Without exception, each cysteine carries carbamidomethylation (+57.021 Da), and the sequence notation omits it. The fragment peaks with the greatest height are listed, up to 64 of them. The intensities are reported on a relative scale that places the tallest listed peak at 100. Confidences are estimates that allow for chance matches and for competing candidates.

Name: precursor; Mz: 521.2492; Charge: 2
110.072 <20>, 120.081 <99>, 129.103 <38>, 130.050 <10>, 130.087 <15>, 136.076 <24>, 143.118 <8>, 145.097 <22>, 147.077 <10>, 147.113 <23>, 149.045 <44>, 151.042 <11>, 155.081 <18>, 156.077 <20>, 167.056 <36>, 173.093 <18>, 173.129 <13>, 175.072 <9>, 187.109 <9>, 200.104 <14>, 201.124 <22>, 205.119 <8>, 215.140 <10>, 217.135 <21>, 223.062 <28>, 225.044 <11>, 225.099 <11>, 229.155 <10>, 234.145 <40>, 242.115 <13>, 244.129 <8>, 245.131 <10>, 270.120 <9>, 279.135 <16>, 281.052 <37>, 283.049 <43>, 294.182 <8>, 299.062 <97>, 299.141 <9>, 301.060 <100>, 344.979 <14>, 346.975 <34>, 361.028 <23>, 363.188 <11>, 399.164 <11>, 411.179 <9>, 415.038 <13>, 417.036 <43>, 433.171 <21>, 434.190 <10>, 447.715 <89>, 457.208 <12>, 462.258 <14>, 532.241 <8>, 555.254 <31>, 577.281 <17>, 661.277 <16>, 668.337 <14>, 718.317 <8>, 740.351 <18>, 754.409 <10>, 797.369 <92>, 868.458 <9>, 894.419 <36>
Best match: FPGYDVESK (0.99)
Elemental formula: C48H68N10O16
Intensity explained: 37%
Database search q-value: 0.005
Species: Danio rerio
Order not shown by the fragments: none
Labelled peaks: imm(F) 120.08; y1-H2O 129.10; y1-NH3 130.09; imm(Y) 136.08; y1 147.11; a2 217.14; y2 234.15; b2 245.13; y3 363.19; internal-PGYD 433.17; y8^2 447.72; y4 462.26; internal-PGYDV 532.24; y5 577.28; y6 740.35; y7 797.37; y8 894.42

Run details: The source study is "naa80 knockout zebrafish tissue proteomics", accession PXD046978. Sample organism: Danio rerio. The sample: material: gut; genotype: wild type. Digestion enzyme: trypsin. Fragmentation was carried out by HCD, with Orbitrap Exploris 480 as the instrument.